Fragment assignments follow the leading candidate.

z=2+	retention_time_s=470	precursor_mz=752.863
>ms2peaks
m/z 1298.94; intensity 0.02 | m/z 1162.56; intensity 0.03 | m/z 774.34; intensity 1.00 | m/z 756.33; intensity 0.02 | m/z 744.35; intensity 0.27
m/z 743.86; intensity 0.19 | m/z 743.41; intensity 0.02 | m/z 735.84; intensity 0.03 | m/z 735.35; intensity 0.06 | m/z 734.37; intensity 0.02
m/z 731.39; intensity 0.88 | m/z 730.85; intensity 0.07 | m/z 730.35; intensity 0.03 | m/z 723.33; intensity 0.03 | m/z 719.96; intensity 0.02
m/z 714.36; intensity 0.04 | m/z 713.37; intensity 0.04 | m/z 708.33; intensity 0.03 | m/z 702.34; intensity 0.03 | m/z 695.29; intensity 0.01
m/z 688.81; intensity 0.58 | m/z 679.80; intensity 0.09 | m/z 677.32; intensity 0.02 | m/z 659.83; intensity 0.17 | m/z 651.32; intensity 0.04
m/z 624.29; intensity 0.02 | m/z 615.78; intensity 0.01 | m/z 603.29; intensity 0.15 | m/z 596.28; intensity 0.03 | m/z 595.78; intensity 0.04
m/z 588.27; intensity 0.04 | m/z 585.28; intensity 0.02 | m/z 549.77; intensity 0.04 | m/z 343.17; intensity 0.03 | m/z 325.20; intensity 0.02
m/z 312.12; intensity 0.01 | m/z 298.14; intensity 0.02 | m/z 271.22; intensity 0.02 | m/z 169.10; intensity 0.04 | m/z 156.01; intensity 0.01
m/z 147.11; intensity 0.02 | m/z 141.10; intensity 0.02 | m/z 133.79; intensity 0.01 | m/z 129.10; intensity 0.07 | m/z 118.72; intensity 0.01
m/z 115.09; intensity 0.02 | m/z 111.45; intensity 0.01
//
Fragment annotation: y1-H2O at 129.10, int. PA-CO at 141.10, y1 at 147.11, int. PA at 169.10, int. PAR at 325.20, b3 at 343.17, b10++ at 549.77, int. PARME at 585.28, y11-NH3++ at 651.32, y11++ at 659.83, b12++ at 679.80, y12-H2O++ at 708.33, y6-NH3 at 714.36, y6 at 731.39, precursor-H2O++ at 743.86, precursor-NH3++ at 744.35, b7-H2O at 756.33, b7 at 774.34, y10 at 1162.56
Proposed sequence: ADRTNTDPARMEK
How sure: fairly high
Intensity explained: 69%; Bond coverage: 5 of 12

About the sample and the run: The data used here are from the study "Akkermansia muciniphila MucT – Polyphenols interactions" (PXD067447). Sample from Akkermansia muciniphila ATCC BAA-835. enzyme=trypsin. Spectra were recorded on Orbitrap Exploris 480 using HCD fragmentation.